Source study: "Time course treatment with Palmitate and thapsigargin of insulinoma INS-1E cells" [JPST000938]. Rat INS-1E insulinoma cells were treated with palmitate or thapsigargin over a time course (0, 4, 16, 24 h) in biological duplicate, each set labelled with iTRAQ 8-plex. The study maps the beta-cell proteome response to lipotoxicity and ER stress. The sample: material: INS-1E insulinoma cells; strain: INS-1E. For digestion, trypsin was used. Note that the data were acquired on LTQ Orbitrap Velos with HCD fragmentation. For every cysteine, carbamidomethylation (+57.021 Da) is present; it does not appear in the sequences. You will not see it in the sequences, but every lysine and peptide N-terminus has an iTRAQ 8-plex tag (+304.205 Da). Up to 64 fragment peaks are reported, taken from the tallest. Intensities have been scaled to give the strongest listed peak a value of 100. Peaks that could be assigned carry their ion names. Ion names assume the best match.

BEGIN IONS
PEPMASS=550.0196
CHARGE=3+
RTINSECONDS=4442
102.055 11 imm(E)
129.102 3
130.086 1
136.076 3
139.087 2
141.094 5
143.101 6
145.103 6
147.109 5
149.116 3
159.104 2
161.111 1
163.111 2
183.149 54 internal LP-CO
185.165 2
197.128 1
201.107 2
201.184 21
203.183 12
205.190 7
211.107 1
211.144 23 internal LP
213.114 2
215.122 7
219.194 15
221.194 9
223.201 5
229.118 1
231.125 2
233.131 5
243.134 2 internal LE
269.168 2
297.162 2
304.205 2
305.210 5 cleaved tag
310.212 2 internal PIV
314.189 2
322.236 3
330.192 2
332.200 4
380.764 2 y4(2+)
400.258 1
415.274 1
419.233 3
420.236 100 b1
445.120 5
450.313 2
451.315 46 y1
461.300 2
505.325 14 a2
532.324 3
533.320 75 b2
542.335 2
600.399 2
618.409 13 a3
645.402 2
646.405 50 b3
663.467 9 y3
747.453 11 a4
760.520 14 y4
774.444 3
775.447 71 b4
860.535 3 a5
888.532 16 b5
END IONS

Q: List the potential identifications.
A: DLLELPIVK, 99%

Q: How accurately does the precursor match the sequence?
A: By calculation the m/z is 550.0217, which means an error of -3.8 ppm.